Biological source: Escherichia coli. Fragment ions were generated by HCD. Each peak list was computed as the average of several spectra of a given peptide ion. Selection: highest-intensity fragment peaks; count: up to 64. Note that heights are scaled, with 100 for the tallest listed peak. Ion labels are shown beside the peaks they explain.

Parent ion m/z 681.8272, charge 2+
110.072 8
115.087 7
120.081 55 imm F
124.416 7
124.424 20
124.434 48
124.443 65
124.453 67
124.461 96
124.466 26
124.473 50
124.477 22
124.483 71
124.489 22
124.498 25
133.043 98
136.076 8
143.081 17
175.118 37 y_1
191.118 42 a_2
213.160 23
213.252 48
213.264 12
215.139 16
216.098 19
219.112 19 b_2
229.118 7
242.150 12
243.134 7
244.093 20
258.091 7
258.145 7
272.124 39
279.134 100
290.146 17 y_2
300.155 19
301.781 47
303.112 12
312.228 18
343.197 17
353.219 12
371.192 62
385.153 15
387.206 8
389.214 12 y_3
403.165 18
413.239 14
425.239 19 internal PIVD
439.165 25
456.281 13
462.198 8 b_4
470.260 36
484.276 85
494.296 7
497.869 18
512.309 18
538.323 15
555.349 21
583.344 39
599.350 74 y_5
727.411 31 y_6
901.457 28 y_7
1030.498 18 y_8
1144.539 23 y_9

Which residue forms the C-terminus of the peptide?
Residue: arginine (R).

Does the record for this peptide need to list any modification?
Yes. Modification entry: carbamylation on M5.

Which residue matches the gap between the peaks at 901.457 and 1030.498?
Taking the difference yields 129.041, in agreement with glutamate (E), residue mass 129.043.

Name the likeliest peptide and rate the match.
AFNEM[+43.0058]QPIVDR, 0.99

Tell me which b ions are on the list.
b2 and b4.